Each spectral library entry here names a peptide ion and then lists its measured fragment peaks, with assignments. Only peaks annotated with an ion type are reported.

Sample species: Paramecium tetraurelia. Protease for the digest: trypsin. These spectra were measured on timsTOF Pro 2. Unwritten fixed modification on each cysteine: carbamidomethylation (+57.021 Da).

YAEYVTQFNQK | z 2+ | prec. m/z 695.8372
101.071 78 Imm-Q
102.055 83 Imm-E
129.102 225 y1-H2O
130.086 157 y1-NH3
136.075 999 Imm-Y
147.112 282 y1
207.112 788 a2
235.107 830 b2
258.143 109 y2-NH3
364.149 612 b3
389.212 242 y3
499.217 63 a4
518.273 293 y4-H2O
527.212 116 b4
536.282 260 y4
647.311 138 y5-NH3
664.335 110 y5
765.386 855 y6
864.454 531 y7
1027.510 471 y8
1156.565 232 y9
How sure: firm

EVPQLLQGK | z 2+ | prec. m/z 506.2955
70.066 342 Imm-P
72.081 132 Imm-V
84.045 85 Imm-E-H2O
84.081 194 Imm-K-NH3
86.097 892 Imm-L/I
101.071 37 Imm-Q
129.102 273 y1-H2O
130.086 86 y1-NH3
147.112 160 y1
201.123 458 a2
204.134 84 y2
211.107 20 b2-H2O
229.117 42 b2
315.165 33 y3-NH3
332.192 25 y3
339.201 80 int(PQL)
383.727 35 y7-NH3++
445.276 46 y4
452.287 31 int(PQLL)
558.359 260 y5
669.394 30 y6-NH3
686.419 104 y6
783.471 999 y7
How sure: firm

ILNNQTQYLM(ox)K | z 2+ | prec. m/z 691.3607
129.102 137 y1-H2O
130.086 90 y1-NH3
136.075 335 Imm-Y
147.112 303 y1
199.179 999 a2
227.174 508 b2
230.148 86 y2-CH4SO
294.146 398 y2
407.232 148 y3
570.290 202 y4
799.396 598 y6
977.499 180 y8-CH4SO
1041.486 279 y8
1155.532 594 y9
How sure: firm